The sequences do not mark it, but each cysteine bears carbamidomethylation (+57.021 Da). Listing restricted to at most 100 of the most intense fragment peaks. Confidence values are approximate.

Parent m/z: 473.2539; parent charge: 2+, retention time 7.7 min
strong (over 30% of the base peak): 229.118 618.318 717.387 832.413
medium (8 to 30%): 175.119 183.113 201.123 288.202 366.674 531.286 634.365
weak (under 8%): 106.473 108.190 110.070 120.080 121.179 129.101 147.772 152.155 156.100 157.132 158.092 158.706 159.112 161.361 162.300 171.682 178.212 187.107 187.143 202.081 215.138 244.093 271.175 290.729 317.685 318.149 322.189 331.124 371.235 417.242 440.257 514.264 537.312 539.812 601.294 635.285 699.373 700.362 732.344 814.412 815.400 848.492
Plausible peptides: {"LDVSNELR": "99%"}
Formula: C39H68N12O15
Monoisotopic mass: 944.4927 Da
Error: +0.6 ppm
Cleavages seen: 7 of 7
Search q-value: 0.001
Order not shown by the fragments: none
Identified fragments: 175.119 is y1, 288.202 is y2, 417.242 is y3, 531.286 is y4, 618.318 is y5, 717.387 is y6, 832.413 is y7, 229.118 is b2, 158.092 is y1-NH3, 271.175 is y2-NH3, 514.264 is y4-NH3, 601.294 is y5-NH3, 699.373 is y6-H2O, 700.362 is y6-NH3, 201.123 is a2, 159.112 is VS-CO internal, 187.107 is VS internal, 202.081 is SN internal, 244.093 is NE internal, 331.124 is SNE internal

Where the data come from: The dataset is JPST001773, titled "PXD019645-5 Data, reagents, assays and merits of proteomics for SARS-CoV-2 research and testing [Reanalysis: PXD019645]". The peptides come from proteins digested with trypsin. The experiment used Orbitrap Fusion Lumos as its mass spectrometer.